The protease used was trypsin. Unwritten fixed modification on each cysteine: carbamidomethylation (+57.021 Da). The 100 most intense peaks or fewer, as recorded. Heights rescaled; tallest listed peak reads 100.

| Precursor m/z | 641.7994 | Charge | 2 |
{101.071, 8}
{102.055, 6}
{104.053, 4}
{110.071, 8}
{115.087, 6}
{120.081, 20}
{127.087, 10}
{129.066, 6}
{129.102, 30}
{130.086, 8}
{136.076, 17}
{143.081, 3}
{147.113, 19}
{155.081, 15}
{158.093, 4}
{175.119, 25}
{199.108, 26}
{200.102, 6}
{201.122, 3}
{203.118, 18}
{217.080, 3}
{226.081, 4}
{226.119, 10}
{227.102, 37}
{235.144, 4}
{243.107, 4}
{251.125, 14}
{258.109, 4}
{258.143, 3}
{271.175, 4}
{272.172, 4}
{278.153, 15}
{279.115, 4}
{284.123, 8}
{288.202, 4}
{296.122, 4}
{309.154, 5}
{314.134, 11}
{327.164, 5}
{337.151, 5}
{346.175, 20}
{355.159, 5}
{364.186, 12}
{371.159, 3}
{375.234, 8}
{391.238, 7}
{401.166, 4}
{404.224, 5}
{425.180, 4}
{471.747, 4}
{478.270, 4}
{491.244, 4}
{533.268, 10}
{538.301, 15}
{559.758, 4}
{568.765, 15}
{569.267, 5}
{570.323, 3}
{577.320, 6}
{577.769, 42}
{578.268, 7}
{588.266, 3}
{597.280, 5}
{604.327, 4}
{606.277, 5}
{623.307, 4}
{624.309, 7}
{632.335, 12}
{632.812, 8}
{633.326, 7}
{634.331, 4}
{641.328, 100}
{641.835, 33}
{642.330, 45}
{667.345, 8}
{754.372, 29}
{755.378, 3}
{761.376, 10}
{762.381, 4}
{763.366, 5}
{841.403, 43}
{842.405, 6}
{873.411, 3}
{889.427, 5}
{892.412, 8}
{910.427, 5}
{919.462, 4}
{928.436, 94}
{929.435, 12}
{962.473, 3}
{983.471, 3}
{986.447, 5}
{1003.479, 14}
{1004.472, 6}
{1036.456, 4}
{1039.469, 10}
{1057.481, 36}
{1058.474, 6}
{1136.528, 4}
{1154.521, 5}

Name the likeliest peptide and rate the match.
AGPESSSEYSIR, 99%

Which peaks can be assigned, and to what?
[(101.071, "a(2)"), (102.055, "Imm-E"), (127.087, "internal-GP-28"), (129.066, "b(2)"), (136.076, "Imm-Y"), (155.081, "internal-GP"), (158.093, "y(1)-17"), (175.119, "y(1)"), (199.108, "internal-PE-28"), (201.122, "internal-SI"), (217.080, "internal-ES"), (226.119, "b(3)"), (227.102, "internal-PE"), (271.175, "y(2)-17"), (284.123, "internal-GPE"), (288.202, "y(2)"), (296.122, "internal-PES-18"), (314.134, "internal-PES"), (327.164, "a(4)"), (337.151, "b(4)-18"), (346.175, "internal-YSI-18"), (355.159, "b(4)"), (364.186, "internal-YSI"), (371.159, "internal-GPES"), (375.234, "y(3)"), (401.166, "internal-PESS"), (538.301, "y(4)"), (568.765, "y(10)-18^2+"), (569.267, "y(10)-18^2+ isotope"), (577.769, "y(10)^2+"), (578.268, "y(10)^2+ isotope"), (597.280, "y(11)-18^2+"), (606.277, "y(11)^2+"), (667.345, "y(5)"), (754.372, "y(6)"), (755.378, "y(6) isotope"), (841.403, "y(7)"), (842.405, "y(7) isotope"), (910.427, "y(8)-18"), (928.436, "y(8)"), (929.435, "y(8) isotope"), (1039.469, "y(9)-18"), (1057.481, "y(9)"), (1136.528, "y(10)-18"), (1154.521, "y(10)")]